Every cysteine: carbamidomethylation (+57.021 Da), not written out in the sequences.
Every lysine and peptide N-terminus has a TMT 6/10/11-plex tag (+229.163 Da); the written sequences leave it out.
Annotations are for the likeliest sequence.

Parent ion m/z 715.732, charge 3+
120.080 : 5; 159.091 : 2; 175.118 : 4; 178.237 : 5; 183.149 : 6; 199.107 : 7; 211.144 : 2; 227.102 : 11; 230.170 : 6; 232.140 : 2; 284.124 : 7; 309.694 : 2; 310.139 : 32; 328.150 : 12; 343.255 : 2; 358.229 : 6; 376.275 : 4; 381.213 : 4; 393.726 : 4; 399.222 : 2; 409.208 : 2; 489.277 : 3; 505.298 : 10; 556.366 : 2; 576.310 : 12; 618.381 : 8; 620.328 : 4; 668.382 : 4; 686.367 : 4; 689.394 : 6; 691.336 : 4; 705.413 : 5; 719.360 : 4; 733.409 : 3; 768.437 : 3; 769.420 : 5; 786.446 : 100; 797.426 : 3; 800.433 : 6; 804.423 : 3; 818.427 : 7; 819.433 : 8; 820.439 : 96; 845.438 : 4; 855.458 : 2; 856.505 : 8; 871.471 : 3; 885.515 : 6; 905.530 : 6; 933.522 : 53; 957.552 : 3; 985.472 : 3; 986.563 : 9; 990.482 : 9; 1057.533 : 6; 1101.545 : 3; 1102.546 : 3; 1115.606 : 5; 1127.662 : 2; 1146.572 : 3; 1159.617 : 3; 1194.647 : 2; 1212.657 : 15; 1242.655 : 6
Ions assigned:
- 175.118: y(1) +R
- 489.277: y(4) +TVN
- 576.310: y(5) +S
- 689.394: y(6) +L
- 786.446: y(7) +P
- 393.726: y(7) 2+
- 885.515: y(8) +V
- 986.563: y(9) +T
- 1115.606: y(10) +E
- 1212.657: y(11) +P
- 358.229: b(1) +Q
- 505.298: b(2) +F
- 618.381: b(3) +L
- 705.413: b(4) +S
- 820.439: b(5) +D
- 933.522: b(6) +I
- 1159.617: b(8) +PE
- 768.437: y(7)-H2O
- 769.420: y(7)-NH3
- 1194.647: y(11)-H2O
- 1242.655: b(9)-H2O
- 905.530: a(6)
- 183.149: int(IP-CO)
- 199.107: int(PE-CO)
- 211.144: int(IP)
- 227.102: int(PE)
- 310.139: int(PET-H2O)
- 328.150: int(PET)
- 399.222: int(PLST)
- 120.080: immonium F
- 230.170: tag ion
Top candidate: QFLSDIPETVPLSTVNR (very strong)
PTMs: only the fixed ones; Share of listed intensity explained: 78%; Backbone bonds with an ion: 14 of 16; Taxon: Felis catus; Measured neutral mass: 2144.174 Da; Termini: one end was not made by the enzyme

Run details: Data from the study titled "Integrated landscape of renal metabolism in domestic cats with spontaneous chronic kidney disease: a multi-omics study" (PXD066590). Organism: Felis catus. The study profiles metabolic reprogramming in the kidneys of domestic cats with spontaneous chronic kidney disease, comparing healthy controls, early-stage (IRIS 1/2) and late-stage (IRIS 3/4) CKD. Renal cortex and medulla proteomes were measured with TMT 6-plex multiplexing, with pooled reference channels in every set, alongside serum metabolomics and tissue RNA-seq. Conditions of this sample: material: kidney medulla. The sample was digested using trypsin. The instrument was Orbitrap Fusion Lumos.